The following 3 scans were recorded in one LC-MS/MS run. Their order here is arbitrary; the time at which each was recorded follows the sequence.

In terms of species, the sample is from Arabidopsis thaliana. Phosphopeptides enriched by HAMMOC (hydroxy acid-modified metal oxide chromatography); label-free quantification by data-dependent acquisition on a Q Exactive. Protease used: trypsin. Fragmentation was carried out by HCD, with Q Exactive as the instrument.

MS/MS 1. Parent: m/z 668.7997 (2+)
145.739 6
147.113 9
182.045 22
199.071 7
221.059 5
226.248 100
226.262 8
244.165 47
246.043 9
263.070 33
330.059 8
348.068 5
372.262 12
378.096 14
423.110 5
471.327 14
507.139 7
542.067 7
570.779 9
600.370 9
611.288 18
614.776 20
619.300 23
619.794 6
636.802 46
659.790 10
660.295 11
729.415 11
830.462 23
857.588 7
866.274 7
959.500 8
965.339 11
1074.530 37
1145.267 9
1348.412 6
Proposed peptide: DM(+15.99)DETEEVKPK - confident
Explained peaks:
- 147.113: y1
- 244.165: y2
- 372.262: y3
- 471.327: y4
- 600.370: y5
- 729.415: y6
- 830.462: y7
- 959.500: y8
- 1074.530: y9
- 611.288: y10(2+)
- 263.070: b2
- 378.096: b3
- 507.139: b4
- 866.274: b7
- 965.339: b8
- 199.071: b2-CH4SO
- 636.802: p-CH4SO(2+)
- 659.790: p-H2O(2+)
- 660.295: p-NH3(2+)
Recorded at 20.5 min

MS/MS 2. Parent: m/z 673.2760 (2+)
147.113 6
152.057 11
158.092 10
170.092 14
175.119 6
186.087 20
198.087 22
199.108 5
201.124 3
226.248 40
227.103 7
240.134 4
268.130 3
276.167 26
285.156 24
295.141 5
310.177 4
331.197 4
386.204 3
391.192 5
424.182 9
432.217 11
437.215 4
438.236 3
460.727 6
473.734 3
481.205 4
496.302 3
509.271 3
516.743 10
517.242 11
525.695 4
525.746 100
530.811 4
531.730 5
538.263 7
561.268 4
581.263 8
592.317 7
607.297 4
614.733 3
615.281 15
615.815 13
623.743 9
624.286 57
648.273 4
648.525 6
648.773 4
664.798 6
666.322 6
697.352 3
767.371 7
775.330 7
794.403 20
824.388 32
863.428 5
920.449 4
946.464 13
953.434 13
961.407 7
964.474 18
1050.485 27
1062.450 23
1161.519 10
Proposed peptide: GS(+79.97)APEGTQFDTR - confident
Explained peaks:
- 175.119: y1
- 276.167: y2
- 391.192: y3
- 538.263: y4
- 666.322: y5
- 767.371: y6
- 824.388: y7
- 953.434: y8
- 1050.485: y9
- 525.746: y9(2+)
- 561.268: y10(2+)
- 158.092: y1-NH3
- 516.743: y9-H2O(2+)
- 198.087: b3-H3PO4
- 295.141: b4-H3PO4
- 424.182: b5-H3PO4
- 481.205: b6-H3PO4
- 624.286: p-H3PO4(2+)
- 199.108: PE-CO internal
- 227.103: PE internal
- 517.242: y9-H2O(2+) M+1
Recorded at 34.6 min

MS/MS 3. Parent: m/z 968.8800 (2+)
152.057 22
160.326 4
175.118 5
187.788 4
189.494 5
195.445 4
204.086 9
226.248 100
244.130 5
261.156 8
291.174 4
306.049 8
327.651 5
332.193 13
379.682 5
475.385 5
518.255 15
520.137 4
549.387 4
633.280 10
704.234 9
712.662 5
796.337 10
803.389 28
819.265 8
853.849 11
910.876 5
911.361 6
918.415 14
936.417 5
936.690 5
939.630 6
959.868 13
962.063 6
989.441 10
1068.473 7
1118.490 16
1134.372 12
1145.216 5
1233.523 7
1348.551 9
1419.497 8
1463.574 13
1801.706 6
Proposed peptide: DDDKDDDEADGLDGEAGGK - confident
Explained peaks:
- 261.156: y3
- 332.193: y4
- 518.255: y6
- 633.280: y7
- 803.389: y9
- 918.415: y10
- 989.441: y11
- 1118.490: y12
- 1233.523: y13
- 1348.551: y14
- 1463.574: y15
- 796.337: y16(2+)
- 853.849: y17(2+)
- 911.361: y18(2+)
- 704.234: b6
- 819.265: b7
- 1134.372: b10
- 1419.497: b13
- 244.130: y3-NH3
- 959.868: p-H2O(2+)
Recorded at 27.8 min